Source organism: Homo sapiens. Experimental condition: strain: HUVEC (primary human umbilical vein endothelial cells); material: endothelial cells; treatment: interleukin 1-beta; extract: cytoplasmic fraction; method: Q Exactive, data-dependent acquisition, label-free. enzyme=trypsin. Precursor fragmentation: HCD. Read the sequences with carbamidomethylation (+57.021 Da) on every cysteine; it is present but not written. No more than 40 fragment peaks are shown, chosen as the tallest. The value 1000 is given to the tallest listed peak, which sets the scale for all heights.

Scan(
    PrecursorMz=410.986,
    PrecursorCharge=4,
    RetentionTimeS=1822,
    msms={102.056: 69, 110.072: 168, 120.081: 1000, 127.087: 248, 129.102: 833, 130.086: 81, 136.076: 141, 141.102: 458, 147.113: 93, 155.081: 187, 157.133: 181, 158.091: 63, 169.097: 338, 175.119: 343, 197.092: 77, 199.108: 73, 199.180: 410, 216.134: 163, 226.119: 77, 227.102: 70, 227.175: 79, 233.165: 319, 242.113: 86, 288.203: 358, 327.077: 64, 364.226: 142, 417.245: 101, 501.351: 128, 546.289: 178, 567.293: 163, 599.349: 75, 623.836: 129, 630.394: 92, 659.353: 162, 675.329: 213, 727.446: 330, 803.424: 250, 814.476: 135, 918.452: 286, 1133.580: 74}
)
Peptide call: ILPALSKDKEEEIR, 0.99
Mods: none | Chemical formula: C72H125N19O24 | Theoretical neutral mass: 1639.9145 Da | Matched intensity: 34% | Cleavages seen: 11 of 13 | Protein: Sodium/hydrogen exchanger 1 (SLC9A1, P19634) | Protein positions: 619-632 | Protein's organism: Homo sapiens | Order not shown by the fragments: S6-K7
Peak labels:
  102.06 imm. E
  158.09 y1-17
  175.12 y1
  199.18 a2
  227.18 b2
  288.20 y2
  417.25 y3
  546.29 y4
  567.29 y9^2
  623.84 y10^2
  659.35 y11^2
  675.33 y5
  803.42 y6
  918.45 y7
  1133.58 y9